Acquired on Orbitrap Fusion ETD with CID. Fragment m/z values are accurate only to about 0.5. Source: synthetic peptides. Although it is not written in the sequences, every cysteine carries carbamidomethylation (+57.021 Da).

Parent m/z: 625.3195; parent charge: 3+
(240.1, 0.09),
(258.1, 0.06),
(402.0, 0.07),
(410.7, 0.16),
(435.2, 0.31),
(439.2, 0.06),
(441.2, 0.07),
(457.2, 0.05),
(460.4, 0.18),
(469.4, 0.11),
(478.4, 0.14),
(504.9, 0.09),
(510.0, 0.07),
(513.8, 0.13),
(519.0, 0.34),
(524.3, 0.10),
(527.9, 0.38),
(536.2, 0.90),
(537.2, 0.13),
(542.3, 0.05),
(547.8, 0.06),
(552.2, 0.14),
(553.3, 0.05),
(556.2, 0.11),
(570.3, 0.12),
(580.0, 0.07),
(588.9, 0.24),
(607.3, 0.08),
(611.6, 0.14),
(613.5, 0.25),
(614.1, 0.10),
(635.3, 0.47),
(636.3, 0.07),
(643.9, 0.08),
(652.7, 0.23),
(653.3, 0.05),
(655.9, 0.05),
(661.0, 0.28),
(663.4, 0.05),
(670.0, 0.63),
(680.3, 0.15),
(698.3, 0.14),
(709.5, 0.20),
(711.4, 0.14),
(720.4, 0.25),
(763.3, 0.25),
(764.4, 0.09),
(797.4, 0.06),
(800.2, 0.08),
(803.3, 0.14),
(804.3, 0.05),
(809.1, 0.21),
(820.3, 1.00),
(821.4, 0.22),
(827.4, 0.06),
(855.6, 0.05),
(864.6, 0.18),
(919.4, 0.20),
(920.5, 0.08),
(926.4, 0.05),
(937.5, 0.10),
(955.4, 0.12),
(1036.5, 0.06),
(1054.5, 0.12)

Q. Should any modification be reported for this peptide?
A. None to report.

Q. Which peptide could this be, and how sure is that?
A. EKAQLQEQVGQVTCQK
Match confidence: high
Lower-ranked matches: none close

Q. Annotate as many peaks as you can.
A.
  240.1 b2-H2O+
  410.7 y7++
  435.2 y3+
  439.2 b4-H2O+
  457.2 b4+
  460.4 y8++
  469.4 b8-H2O++
  478.4 b8++
  519.0 b9-H2O++
  524.3 y9++
  527.9 b9++
  536.2 y4+
  537.2 y4+ isotope
  542.3 a5+
  552.2 b5-H2O+
  556.2 b10++
  570.3 b5+
  588.9 y10++
  635.3 y5+
  636.3 y5+ isotope
  643.9 y11-H2O++
  652.7 y11++
  661.0 b12-H2O++
  670.0 b12++
  680.3 b6-H2O+
  698.3 b6+
  709.5 y12++
  711.4 b13-H2O++
  720.4 b13++
  763.3 y6+
  764.4 y6+ isotope
  803.3 y7-NH3+
  804.3 y7-NH3+ isotope
  809.1 y14++
  820.3 y7+
  821.4 y7+ isotope
  827.4 b7+
  864.6 b15++
  919.4 y8+
  920.5 y8+ isotope
  937.5 b8-H2O+
  955.4 b8+
  1036.5 b9-H2O+
  1054.5 b9+